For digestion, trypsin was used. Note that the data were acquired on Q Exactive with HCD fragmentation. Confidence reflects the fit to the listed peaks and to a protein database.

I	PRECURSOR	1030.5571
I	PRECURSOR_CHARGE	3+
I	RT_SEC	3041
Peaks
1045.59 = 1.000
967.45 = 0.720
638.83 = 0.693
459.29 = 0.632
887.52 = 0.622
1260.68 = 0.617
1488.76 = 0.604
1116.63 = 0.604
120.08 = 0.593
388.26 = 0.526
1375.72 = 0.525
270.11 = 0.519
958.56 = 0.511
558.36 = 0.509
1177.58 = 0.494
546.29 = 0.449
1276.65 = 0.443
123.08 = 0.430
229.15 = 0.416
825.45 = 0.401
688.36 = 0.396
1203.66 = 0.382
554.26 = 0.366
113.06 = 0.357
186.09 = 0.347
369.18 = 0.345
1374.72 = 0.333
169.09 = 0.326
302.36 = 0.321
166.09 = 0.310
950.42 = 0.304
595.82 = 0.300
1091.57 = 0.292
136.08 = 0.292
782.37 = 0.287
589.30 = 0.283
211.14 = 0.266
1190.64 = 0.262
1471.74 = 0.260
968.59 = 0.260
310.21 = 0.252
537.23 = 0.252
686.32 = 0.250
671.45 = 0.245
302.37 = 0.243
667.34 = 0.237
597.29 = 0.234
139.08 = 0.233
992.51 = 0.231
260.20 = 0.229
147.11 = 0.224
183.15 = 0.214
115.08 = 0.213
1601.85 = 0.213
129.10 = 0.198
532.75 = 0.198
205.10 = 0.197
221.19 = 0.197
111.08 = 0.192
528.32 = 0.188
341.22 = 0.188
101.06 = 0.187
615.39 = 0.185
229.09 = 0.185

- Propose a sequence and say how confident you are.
  ANPGDVLDNAPIVVLINNGSASASEIVAGALK
Chance of being right: 99%

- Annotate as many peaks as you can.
  129.10	y1-H2O
147.11	y1
183.15	int PI-CO
186.09	b2
211.14	int PI
229.09	int NN
260.20	y2
270.11	int PGD
310.21	int PIV
341.22	int LIN
369.18	int PGDV
388.26	y4
459.29	y5
537.23	b6-NH3
554.26	b6
558.36	y6
597.29	int PGDVLD
667.34	b7
671.45	y7
782.37	b8
887.52	y9
950.42	b10-NH3
958.56	y10
967.45	b10
1045.59	y11
1116.63	y12
1177.58	b12
1203.66	y13
1260.68	y14
1276.65	b13
1374.72	y15
1375.72	b14
1471.74	y16-NH3
1488.76	y16
1601.85	y17

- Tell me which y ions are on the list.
  y1, y2, y4, y5, y6, y7, y9, y10, y11, y12, y13, y14, y15, y16 and y17.

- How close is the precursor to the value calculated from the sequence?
  The theoretical value, m/z 1030.5541, yields a relative error of +2.9 ppm.